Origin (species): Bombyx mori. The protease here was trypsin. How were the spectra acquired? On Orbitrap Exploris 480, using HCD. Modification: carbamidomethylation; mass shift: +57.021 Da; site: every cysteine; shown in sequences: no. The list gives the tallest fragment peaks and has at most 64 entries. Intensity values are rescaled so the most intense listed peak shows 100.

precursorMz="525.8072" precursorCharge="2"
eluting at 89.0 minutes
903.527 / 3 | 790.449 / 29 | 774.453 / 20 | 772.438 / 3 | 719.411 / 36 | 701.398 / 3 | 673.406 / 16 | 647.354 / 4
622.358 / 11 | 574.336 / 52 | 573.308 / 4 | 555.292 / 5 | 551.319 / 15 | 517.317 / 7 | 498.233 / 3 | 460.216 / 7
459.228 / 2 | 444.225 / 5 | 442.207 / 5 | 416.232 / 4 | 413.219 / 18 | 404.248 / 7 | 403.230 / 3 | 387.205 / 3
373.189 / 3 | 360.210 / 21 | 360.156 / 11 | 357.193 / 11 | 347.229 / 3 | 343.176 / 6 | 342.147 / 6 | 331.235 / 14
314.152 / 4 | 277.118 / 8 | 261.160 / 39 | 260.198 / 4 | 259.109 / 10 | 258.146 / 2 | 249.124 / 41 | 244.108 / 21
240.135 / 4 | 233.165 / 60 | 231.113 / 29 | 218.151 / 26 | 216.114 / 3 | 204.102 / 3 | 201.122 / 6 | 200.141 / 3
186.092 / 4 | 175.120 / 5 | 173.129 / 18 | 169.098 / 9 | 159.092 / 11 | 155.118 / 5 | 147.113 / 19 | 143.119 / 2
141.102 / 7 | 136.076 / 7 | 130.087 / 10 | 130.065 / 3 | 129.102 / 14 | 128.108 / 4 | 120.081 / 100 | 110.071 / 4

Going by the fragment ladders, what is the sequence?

The neutral mass calculated from the precursor m/z 525.8072 and charge 2+ is 1049.600 Da.

y fragments, read from the C-terminus, starting with one water and one proton (19.018):
y1 147.113: +128.095 = K
y2 260.198: +113.085 = L/I
y3 347.229: +87.031 = S
y4 404.248: +57.019 = G
y5 551.319: +147.071 = F
y6 622.358: +71.039 = A
y7 719.411: +97.053 = P
y8 790.449: +71.038 = A
y9 903.527: +113.078 = L/I
Step from the final y ion to the whole peptide (MH+): 147.08 = F

b ladder, starting at 1.007 for a proton, read from the N-terminus:
b2 261.160: +260.153 = a gap, perhaps F + L/I
b 647.354: +386.194 = a gap, left open

Record: peptide FLAPAFGSIK, matched; mass 1049.591 Da, calculated. Telling L from I takes more than these masses.

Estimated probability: 90%
Fragment matches: imm(F) 120.081 | y1-H2O 129.102 | y1-NH3 130.087 | int AP-CO 141.102 | y1 147.113 | int AP 169.098 | int SI-CO 173.129 | int SI 201.122 | a2 233.165 | int APA 240.135 | int GSI 258.146 | y2 260.198 | b2 261.160 | y3 347.229 | y7++ 360.210 | int PAFG 373.189 | int APAF 387.205 | y4 404.248 | int PAFGS 460.216 | y5 551.319 | int PAFGSI 573.308 | y6 622.358 | b6 647.354 | y7-H2O 701.398 | y7 719.411 | y8-H2O 772.438 | y8 790.449 | y9 903.527